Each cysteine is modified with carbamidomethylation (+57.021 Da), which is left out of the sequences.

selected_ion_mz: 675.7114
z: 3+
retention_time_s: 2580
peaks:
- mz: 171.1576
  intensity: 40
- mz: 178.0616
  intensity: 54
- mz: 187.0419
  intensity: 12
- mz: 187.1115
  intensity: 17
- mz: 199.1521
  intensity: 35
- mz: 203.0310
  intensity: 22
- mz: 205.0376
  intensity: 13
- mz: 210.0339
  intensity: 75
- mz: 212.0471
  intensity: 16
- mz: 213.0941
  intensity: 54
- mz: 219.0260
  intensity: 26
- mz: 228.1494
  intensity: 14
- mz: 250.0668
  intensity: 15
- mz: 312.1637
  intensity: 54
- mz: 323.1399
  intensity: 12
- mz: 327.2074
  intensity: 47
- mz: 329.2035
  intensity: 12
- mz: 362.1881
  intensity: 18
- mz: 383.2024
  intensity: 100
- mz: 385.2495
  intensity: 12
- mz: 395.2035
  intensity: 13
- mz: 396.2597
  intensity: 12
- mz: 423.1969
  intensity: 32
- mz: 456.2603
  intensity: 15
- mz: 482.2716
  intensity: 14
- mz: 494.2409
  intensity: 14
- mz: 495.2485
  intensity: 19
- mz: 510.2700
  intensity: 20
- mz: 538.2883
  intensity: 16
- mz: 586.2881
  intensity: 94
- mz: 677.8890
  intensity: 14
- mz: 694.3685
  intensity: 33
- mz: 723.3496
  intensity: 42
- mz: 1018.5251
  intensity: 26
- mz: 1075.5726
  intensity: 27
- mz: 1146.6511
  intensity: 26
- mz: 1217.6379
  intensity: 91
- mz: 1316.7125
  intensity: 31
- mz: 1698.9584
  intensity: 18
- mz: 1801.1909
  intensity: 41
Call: VVQPDVAVAAGPVVHPCPGR (0.90)
Chemical formula: C89H145N27O25S
Monoisotopic mass: 2024.0626 Da
Backbone bonds with an ion: 10 of 19
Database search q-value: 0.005
Species: Canis lupus
Stretches of unproven order: P4-V6, P12-V14, P16-C17, P18-R20
Marked peaks:
171.1576: a2
199.1521: b2
312.1637: y3-NH3
327.2074: b3
329.2035: y3
362.1881: y6 2+
383.2024: internal PDVA
482.2716: internal PDVAV
538.2883: y10 2+
586.2881: y5
694.3685: y14 2+
723.3496: y6
1018.5251: y9
1075.5726: y10
1217.6379: y12
1316.7125: y13

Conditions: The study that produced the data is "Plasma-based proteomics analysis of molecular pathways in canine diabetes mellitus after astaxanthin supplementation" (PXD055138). Biological source: Canis lupus familiaris. Conditions of this sample: material: blood plasma (pooled within group); health: diabetes mellitus; time: day 0; method: nano-LC C18, positive mode, Q-TOF compact, label-free. The enzyme used for digestion was trypsin.